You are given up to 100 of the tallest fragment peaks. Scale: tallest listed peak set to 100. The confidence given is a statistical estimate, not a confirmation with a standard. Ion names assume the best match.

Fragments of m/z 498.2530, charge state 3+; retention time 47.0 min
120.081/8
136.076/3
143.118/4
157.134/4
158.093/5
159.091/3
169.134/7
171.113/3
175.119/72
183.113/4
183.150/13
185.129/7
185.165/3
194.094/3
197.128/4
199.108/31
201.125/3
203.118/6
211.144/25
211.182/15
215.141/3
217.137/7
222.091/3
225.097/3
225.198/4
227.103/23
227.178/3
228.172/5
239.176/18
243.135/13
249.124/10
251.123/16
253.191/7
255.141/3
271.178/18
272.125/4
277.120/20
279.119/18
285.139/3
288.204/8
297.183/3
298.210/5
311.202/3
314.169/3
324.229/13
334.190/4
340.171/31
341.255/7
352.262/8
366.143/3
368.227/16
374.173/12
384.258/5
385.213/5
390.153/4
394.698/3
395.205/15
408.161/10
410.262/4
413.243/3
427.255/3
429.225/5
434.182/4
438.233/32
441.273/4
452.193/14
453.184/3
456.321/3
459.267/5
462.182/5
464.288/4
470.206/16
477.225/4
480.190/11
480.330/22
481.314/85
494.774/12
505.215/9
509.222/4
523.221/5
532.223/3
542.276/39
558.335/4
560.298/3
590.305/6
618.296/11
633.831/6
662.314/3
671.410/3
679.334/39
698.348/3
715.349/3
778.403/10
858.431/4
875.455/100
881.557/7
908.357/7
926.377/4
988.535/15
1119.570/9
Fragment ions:
* 175.119 = y1 +R
* 395.205 = y3 +YG
* 542.276 = y4 +F
* 679.334 = y5 +H
* 340.171 = y5 2+
* 778.403 = y6 +V
* 875.455 = y7 +P
* 438.233 = y7 2+
* 988.535 = y8 +L
* 494.774 = y8 2+
* 1119.570 = y9 +M
* 560.298 = y9 2+
* 633.831 = y10 2+ +F
* 698.348 = y11 2+ +E
* 227.103 = b2 +PE
* 374.173 = b3 +F
* 505.215 = b4 +M
* 618.296 = b5 +L
* 715.349 = b6 +P
* 158.093 = y1-NH3
* 662.314 = y5-NH3
* 858.431 = y7-NH3
* 199.108 = a2
* 590.305 = a5
* 169.134 = internal PV-CO
* 183.150 = internal LP-CO
* 197.128 = internal PV
* 211.144 = internal LP
* 249.124 = internal EF-CO
* 251.123 = internal FM-CO
* 277.120 = internal EF
* 279.119 = internal FM
* 334.190 = internal PVH
* 390.153 = internal EFM-H2O
* 408.161 = internal EFM
* 120.081 = Imm-F
* 136.076 = Imm-Y
Peptide call: PEFMLPVHFYGR
Probability correct: 99%
Elemental formula: C72H101N17O16S | Bonds covered: 10 of 11 | Measured neutral mass: 1491.737 Da

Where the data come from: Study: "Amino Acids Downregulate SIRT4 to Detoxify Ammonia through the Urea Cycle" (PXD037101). This sample is of Mus musculus origin. Peptides were generated by digestion with trypsin. Spectra were acquired by HCD fragmentation; the instrument was Orbitrap Fusion Lumos.